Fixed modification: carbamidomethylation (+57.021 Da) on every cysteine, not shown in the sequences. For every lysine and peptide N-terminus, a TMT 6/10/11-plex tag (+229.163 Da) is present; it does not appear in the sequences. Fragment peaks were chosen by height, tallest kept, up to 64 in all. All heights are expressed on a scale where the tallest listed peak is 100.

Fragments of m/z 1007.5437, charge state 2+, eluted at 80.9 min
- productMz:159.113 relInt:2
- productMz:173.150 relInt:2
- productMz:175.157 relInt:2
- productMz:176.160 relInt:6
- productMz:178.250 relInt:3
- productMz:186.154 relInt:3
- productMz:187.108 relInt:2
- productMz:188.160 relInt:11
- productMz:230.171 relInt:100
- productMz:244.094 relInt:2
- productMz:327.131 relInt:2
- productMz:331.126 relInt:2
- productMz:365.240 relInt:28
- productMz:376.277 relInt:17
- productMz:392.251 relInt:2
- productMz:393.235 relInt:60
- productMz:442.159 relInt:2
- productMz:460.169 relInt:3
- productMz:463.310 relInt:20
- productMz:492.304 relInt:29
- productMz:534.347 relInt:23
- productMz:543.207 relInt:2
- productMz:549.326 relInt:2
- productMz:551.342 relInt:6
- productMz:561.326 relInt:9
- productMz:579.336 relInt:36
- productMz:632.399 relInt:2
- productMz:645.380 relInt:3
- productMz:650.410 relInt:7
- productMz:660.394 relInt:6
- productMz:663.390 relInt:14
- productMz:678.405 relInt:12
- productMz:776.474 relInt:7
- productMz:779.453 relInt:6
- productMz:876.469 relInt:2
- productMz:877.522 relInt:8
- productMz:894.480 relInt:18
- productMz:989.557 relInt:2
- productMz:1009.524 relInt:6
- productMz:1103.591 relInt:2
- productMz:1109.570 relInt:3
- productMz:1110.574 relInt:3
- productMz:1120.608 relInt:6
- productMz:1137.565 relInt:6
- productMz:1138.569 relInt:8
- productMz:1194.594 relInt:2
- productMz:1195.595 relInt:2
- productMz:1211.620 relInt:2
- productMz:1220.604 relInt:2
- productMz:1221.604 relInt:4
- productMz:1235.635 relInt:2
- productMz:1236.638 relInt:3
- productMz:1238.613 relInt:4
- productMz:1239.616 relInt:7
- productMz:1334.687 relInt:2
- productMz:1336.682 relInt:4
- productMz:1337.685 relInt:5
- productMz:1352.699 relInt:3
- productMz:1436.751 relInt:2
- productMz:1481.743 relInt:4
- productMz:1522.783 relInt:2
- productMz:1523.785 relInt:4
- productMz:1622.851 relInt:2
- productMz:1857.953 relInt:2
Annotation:
159.113 → internal VS-28
187.108 → internal VS
230.171 → tag ion
244.094 → internal NE
331.126 → internal TDN
365.240 → a1
376.277 → y1
393.235 → b1
460.169 → internal TDNE
463.310 → y2
492.304 → b2
534.347 → y3
551.342 → a3
561.326 → b3-18
579.336 → b3
645.380 → y4-18
650.410 → a4
660.394 → b4-18
663.390 → y4
678.405 → b4
776.474 → y5
779.453 → b5
876.469 → b6-18
877.522 → y6
894.480 → b6
1103.591 → y8-17
1109.570 → a8
1110.574 → a8 M+1
1120.608 → y8
1137.565 → b8
1220.604 → b9-18
1235.635 → y9
1238.613 → b9
1336.682 → y10
1337.685 → y10 M+1
1522.783 → y12
Top hit: YVSVTDNETLEASK
Chance of being right: 0.99
Modifications: only the fixed ones | Formula: C82[13C]8H146N18[15N]2O31 | Theoretical neutral mass: 2013.0672 Da | Explained intensity: 83% | Backbone bonds with an ion: 12 of 13 | Protein's organism: Desulfitobacterium hafniense | Observed mass: 2013.073 Da | Residues the ladder does not order: N7-E8

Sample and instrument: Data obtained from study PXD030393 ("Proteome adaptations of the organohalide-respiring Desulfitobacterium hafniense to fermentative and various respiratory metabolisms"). This one is from Desulfitobacterium hafniense DCB-2. Sample details: strain: DCB-2; material: cells; extract: OFF-Gel peptide fraction; fraction: 01. Digestion was done with trypsin. Acquired on Orbitrap Fusion Lumos with HCD.